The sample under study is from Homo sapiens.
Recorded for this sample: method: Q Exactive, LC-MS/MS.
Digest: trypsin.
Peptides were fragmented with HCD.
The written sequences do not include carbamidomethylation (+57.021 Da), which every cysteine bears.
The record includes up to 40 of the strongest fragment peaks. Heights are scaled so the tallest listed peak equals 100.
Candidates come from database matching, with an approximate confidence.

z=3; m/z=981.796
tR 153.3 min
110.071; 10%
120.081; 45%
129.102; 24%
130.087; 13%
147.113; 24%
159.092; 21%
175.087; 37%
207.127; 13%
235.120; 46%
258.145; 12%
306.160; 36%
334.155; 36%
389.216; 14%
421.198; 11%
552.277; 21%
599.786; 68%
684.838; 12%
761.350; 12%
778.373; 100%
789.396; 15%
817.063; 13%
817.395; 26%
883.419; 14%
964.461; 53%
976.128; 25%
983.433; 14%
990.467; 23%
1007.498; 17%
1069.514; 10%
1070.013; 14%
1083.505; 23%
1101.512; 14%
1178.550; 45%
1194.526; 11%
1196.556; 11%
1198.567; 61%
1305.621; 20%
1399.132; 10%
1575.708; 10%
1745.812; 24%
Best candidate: FWANFARNGNPNGEGLPHWPEYNQK 90%
Modifications: none
Formula: C135H183N39O37
Monoisotopic mass: 2942.3637 Da
Protein's organism: Homo sapiens
Peak assignments: 110.071: imm H, 120.081: imm F, 129.102: y1-H2O, 130.087: y1-NH3, 147.113: y1, 159.092: imm W, 235.120: internal PH, 258.145: y2-NH3, 306.160: a2, 334.155: b2, 389.216: y3, 421.198: internal PHW, 552.277: y4, 599.786: y9++, 684.838: y11++, 761.350: y6-NH3, 778.373: y6, 883.419: y15++, 964.461: y7, 976.128: parent-NH3+++, 990.467: b18++, 1083.505: b19++, 1101.512: y8, 1178.550: b10, 1196.556: b21++, 1198.567: y9, 1305.621: y23++, 1399.132: b24++, 1575.708: b14, 1745.812: b16